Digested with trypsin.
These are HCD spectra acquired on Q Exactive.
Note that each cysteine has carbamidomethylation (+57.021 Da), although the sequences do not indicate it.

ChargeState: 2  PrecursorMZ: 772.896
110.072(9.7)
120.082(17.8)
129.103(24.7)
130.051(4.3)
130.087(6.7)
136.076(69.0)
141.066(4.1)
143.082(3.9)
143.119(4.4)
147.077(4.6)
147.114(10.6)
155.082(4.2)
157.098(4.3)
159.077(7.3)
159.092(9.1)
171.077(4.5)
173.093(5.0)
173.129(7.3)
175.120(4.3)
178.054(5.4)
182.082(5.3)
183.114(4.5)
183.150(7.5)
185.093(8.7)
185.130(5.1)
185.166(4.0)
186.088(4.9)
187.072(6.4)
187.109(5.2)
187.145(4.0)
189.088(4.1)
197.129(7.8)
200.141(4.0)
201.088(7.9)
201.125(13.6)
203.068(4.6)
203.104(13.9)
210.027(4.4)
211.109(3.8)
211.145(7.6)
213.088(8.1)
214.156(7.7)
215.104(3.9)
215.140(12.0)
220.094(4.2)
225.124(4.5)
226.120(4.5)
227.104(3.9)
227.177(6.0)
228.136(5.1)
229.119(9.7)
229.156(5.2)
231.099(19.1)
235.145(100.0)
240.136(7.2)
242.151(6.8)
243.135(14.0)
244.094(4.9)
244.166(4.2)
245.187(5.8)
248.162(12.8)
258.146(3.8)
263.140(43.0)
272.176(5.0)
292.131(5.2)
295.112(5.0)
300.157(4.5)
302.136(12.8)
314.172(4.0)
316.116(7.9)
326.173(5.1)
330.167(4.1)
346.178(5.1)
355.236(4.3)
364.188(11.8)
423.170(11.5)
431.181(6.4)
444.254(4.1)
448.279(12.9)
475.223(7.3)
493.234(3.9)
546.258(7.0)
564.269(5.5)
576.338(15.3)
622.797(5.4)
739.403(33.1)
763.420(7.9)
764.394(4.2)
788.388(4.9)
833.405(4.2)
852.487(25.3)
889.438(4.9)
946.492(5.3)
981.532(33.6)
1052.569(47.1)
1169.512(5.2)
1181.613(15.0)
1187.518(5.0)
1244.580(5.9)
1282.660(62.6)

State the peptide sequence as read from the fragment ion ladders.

Precursor neutral mass is 1543.777 Da (m/z 772.896, charge state 2+).

y series, C-terminal end first, starting from the mass of water plus a proton (19.018):
y1 147.114: +128.096 = K
y2 248.162: +101.048 = T
y4 448.279: +200.117 = tentatively L/I + S, or T + V, order unknown
y5 576.338: +128.059 = Q
y6 739.403: +163.065 = Y
y7 852.487: +113.084 = L/I
y8 981.532: +129.045 = E
y9 1052.569: +71.037 = A
y10 1181.613: +129.044 = E
y11 1282.660: +101.047 = T
Last y ion to MH+: 262.12 = tentatively V + Y, order unknown

We read the b series from the N-terminus, starting from a proton (1.007):
b2 263.140: +262.133 = tentatively V + Y, order unknown
b3 364.188: +101.048 = T
b4 493.234: +129.046 = E
b5 564.269: +71.035 = A

Sequence with mass gaps: <gap 262.133>TEAELYQ<gap 200.117>TK. L = Leu or Ile.

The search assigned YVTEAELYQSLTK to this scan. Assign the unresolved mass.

YV weighs 262.132, for the gap of 262.133.
SL weighs 200.116, for the gap of 200.117.
The whole peptide comes to 1543.777 Da, against 1543.777 measured.

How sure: near certain, 99%
Annotated peaks:
- y1-H2O+, 129.103
- y1-NH3+, 130.087
- imm. Y, 136.076
- y1+, 147.114
- EA-CO internal, 173.093
- VT-CO internal, 173.129
- VT-H2O internal, 183.114
- LT-CO internal, 187.145
- LT-H2O internal, 197.129
- EA internal, 201.088
- VT internal, 201.125
- TE-CO internal, 203.104
- TE-H2O internal, 213.088
- LT internal, 215.140
- EL-H2O internal, 225.124
- TE internal, 231.099
- a2+, 235.145
- EL internal, 243.135
- y2+, 248.162
- b2+, 263.140
- YQ internal, 292.131
- TEA internal, 302.136
- AEL internal, 314.172
- VTE internal, 330.167
- b3-H2O+, 346.178
- b3+, 364.188
- TEAE internal, 431.181
- y4+, 448.279
- b4-H2O+, 475.223
- b4+, 493.234
- b5-H2O+, 546.258
- b5+, 564.269
- y5+, 576.338
- y6+, 739.403
- b7-H2O+, 788.388
- y7+, 852.487
- y8+, 981.532
- y9+, 1052.569
- y10+, 1181.613
- y11+, 1282.660